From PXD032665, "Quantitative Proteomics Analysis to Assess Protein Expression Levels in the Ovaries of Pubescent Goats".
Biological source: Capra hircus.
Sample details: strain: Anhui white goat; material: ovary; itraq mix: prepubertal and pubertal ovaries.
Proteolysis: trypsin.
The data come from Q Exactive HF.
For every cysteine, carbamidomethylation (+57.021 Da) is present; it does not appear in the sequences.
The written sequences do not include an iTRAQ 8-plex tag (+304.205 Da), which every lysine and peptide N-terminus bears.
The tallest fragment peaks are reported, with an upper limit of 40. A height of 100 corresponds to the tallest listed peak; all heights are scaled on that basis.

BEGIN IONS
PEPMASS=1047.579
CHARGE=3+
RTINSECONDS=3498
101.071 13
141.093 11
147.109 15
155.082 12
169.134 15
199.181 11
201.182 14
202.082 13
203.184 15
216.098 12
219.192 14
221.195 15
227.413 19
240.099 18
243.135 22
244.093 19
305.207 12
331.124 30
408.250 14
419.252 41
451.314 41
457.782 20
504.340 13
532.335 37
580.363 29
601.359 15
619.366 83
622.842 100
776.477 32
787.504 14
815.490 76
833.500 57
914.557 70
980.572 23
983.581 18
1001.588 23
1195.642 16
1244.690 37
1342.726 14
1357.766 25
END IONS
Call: NLSPVVSNELLEQAFSQFGPVEK
Conf.: 90%
Other possibilities: none in contention
PTMs: only the fixed ones
Chemical formula: C128[13C]14H226N34[15N]2O43
Theoretical neutral mass: 3139.7015 Da
Explained intensity: 73%
Bonds covered: 15 of 22
Precursor neutral mass: 3139.715 Da
Stretches of unproven order: P4-V5, N8-E9, L11-A14, S16-Q17, P20-V21
Fragment assignments:
101.071	imm. Q
155.082	int. GP
202.082	int. SN
216.098	int. SQ
243.135	int. EL
244.093	int. NE
331.124	int. SNE
408.250	y5-H2O²⁺
419.252	b1
451.314	y1
504.340	a2
532.335	b2
580.363	y2
601.359	b3-H2O
619.366	b3
776.477	y4
815.490	b5
833.500	y5
914.557	b6
980.572	y6
983.581	b7-H2O
1001.588	b7
1195.642	y8
1244.690	b9
1342.726	y9
1357.766	b10